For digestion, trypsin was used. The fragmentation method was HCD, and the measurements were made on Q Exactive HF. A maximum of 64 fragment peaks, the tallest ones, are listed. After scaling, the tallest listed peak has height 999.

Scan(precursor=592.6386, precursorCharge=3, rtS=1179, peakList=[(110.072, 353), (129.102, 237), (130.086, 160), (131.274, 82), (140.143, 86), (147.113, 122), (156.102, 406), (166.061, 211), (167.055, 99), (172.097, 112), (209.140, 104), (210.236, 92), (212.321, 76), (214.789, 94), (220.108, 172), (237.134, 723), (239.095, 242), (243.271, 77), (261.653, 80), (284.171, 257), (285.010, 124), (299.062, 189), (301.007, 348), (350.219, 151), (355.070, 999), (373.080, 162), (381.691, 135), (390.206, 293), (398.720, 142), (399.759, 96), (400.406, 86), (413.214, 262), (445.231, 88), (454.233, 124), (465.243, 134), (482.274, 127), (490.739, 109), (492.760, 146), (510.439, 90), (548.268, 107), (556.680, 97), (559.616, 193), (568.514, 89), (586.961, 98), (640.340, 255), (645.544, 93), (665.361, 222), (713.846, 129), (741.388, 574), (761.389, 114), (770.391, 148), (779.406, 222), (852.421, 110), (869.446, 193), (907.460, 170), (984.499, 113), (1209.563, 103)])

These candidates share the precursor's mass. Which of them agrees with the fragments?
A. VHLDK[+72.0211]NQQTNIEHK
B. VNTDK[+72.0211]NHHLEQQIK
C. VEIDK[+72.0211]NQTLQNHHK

The answer is VHLDK[+72.0211]NQQTNIEHK, option A.

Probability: 0.90
Fragment ions:
110.072,immonium H
129.102,y1-H2O
130.086,y1-NH3
147.113,y1
209.140,a2
237.134,b2
284.171,y2
350.219,b3
381.691,b6-NH3^2+
390.206,b6^2+
413.214,y3
445.231,b7-H2O^2+
454.233,b7^2+
465.243,b4
490.739,y8-NH3^2+
559.616,y13^3+
586.961,precursor-NH3^3+
640.340,y5
665.361,b5
713.846,y11^2+
741.388,y6
761.389,b6-H2O
770.391,y12^2+
779.406,b6
852.421,y7-NH3
869.446,y7
907.460,b7